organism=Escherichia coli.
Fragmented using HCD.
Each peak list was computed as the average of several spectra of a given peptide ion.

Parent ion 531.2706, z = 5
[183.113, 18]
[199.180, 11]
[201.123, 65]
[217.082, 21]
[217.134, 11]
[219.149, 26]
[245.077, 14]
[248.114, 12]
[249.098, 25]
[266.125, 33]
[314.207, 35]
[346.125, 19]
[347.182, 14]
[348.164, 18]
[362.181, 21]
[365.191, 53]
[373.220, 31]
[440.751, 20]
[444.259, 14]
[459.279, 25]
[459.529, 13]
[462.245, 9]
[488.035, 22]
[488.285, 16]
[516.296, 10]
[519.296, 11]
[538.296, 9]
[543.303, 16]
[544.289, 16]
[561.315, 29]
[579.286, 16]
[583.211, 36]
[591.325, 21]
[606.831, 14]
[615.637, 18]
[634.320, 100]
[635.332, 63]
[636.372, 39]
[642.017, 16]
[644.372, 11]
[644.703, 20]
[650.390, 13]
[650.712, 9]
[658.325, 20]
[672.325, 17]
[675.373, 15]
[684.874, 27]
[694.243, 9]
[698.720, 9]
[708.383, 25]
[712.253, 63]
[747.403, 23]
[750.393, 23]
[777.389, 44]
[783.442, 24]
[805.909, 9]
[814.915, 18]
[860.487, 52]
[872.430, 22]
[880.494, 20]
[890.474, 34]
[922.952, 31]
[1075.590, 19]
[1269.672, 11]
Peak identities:
ion	m/z
b(2)-H2O	248.114
b(2)-NH3	249.098
b(2)	266.125
TDE internal	346.125
b(3)-H2O	347.182
b(3)-NH3	348.164
b(3)	365.191
y(3)	373.220
y(4)	444.259
b(4)	462.245
b(5)-H2O	543.303
b(5)-NH3	544.289
b(5)	561.315
y(5)	591.325
b(6)	708.383
y(7)	777.389
y(8)	890.474
Best match: QHVPVFVTDEMVGHK[Carboxymethyl]LGEFAPTR
How sure: 90%
Modifications: carboxymethylation on K15; Calculated mass: 2651.3166 Da; Bond coverage: 10 of 22; Protein match: Small ribosomal subunit protein uS19 (rpsS, P0A7U3); Location: 56-78; Order not shown by the fragments: Q1-H2, V7-K15, G17-E18, P21-R23